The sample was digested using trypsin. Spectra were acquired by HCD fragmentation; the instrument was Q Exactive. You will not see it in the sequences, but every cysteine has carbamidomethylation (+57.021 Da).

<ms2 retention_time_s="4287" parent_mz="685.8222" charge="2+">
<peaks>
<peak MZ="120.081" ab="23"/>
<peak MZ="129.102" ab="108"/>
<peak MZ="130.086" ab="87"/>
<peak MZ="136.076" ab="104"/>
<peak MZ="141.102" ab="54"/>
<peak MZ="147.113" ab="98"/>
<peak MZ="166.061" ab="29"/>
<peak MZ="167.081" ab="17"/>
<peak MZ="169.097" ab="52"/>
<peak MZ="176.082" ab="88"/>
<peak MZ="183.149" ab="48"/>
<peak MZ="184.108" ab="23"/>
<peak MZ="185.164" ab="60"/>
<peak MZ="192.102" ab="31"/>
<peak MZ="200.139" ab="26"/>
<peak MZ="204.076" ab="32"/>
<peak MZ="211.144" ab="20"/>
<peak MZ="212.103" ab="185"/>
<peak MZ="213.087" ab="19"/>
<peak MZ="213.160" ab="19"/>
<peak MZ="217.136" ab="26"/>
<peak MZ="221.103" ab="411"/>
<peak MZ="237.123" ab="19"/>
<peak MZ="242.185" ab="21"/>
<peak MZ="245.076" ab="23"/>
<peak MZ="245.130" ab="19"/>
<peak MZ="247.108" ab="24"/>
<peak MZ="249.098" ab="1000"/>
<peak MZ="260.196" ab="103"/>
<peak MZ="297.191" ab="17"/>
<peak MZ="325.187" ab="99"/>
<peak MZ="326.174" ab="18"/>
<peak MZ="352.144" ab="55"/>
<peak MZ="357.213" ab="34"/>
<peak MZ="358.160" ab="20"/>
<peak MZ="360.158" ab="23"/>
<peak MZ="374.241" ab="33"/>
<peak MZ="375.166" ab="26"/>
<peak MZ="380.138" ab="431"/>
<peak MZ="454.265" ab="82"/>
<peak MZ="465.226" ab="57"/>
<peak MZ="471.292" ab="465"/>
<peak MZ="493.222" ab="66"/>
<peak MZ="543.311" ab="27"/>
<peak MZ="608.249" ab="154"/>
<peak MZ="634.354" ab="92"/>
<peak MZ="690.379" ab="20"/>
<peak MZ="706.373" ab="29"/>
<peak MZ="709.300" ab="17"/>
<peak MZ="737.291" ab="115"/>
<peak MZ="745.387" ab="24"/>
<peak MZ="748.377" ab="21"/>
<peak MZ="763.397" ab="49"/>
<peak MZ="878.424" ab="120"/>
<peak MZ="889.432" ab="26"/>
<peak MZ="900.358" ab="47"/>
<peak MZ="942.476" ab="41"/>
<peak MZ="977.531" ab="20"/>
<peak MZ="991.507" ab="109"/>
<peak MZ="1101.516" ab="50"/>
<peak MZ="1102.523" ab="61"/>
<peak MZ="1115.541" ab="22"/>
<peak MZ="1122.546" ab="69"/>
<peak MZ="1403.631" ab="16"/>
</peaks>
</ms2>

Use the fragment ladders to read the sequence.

The precursor is at m/z 685.8222, its charge is 2+, and its neutral mass is 1369.630 Da.

Take water plus a proton (19.018) as the start and read the y series from the C-terminus:
y1 147.113: +128.095 = K
y2 260.196: +113.083 = L/I
y3 374.241: +114.045 = N
y4 471.292: +97.051 = P
y5 634.354: +163.062 = Y
y6 763.397: +129.043 = E
y7 878.424: +115.027 = D
y8 991.507: +113.083 = L/I
y9 1122.546: +131.039 = M
Gap between the last y ion and the whole peptide (MH+): 248.09 = a gap that may be M(+15.99) + T (this step gives no order)

Reading from the N-terminal end, the b series starts at a proton (1.007):
b2 249.098: +248.091 = a gap that may be M(+15.99) + T (this step gives no order)
b3 380.138: +131.040 = M
b4 493.222: +113.084 = L/I
b5 608.249: +115.027 = D
b6 737.291: +129.042 = E
b7 900.358: +163.067 = Y

The steps fix <gap 248.091>MLDEYPNLK, where a mass stands for residues that they leave open. L is written for L/I.

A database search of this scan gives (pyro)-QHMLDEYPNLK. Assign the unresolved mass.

248.091: (pyro)-QH, 248.091 by calculation
Its calculated mass is 1369.634 Da, and the precursor gives 1369.630.

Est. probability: 0.99
Annotation: 129.10 (y1-H2O+), 130.09 (y1-NH3+), 136.08 (imm Y), 147.11 (y1+), 184.11 (int(PN-CO)), 212.10 (int(PN)), 217.14 (int(ML-CO)), 221.10 (a2+), 242.19 (y2-H2O+), 245.08 (int(DE)), 245.13 (int(ML)), 249.10 (b2+), 260.20 (y2+), 325.19 (int(PNL)), 352.14 (a3+), 357.21 (y3-NH3+), 358.16 (int(LDE)), 360.16 (int(MLD)), 374.24 (y3+), 375.17 (int(YPN)), 380.14 (b3+), 454.27 (y4-NH3+), 465.23 (a4+), 471.29 (y4+), 493.22 (b4+), 608.25 (b5+), 634.35 (y5+), 709.30 (a6+), 737.29 (b6+), 745.39 (y6-H2O+), 763.40 (y6+), 878.42 (y7+), 900.36 (b7+), 991.51 (y8+), 1122.55 (y9+)